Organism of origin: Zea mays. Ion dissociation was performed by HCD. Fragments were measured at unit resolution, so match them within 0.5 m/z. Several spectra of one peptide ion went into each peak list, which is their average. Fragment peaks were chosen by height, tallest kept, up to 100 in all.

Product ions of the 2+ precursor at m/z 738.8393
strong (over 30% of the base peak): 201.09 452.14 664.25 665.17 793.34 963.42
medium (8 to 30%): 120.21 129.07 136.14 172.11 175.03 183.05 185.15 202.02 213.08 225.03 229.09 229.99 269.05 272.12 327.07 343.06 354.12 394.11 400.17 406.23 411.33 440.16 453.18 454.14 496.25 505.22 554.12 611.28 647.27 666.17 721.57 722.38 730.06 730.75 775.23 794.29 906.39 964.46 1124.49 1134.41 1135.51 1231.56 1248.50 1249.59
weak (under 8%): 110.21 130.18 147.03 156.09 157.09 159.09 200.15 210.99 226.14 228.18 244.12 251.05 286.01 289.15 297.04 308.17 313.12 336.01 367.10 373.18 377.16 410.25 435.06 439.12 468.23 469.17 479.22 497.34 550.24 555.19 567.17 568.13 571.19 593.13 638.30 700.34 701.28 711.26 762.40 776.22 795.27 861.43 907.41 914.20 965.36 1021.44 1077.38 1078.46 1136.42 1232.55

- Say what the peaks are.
  664.25 is y5+, 201.09 is a2+, 793.34 is y6+, 452.14 is y3+, 665.17 is y5+ isotope, 963.42 is y8+, 496.25 is b5-H2O+, 794.29 is y6+ isotope, 1134.41 is y10+, 229.09 is b2+, 964.46 is y8+ isotope, 175.03 is y1+, 343.06 is b3+, 647.27 is y5-NH3+, 136.14 is immonium Y, 1135.51 is y10+ isotope, 453.18 is y3+ isotope, 1248.50 is y11+, 906.39 is y7+, 554.12 is b6-NH3+, 272.12 is y2-NH3+, 400.17 is b4+, 1249.59 is y11+ isotope, 730.06 is precursor-H2O++, 435.06 is y3-NH3+, 567.17 is y4+, 1077.38 is y9+, 571.19 is b6+, 289.15 is y2+, 1078.46 is y9+ isotope, 210.99 is b2-H2O+, 907.41 is y7+ isotope, 550.24 is y4-NH3+, 497.34 is b5-H2O+ isotope

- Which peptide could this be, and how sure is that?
  DINGNGIEPDYNR, probability 0.99

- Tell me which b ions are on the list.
  b2, b3, b4 and b6.

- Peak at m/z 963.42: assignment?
  m/z 963.42: y8+, the last 8 residues (GIEPDYNR), charge 1+.

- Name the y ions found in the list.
  y1, y2, y3, y4, y5, y6, y7, y8, y9, y10 and y11.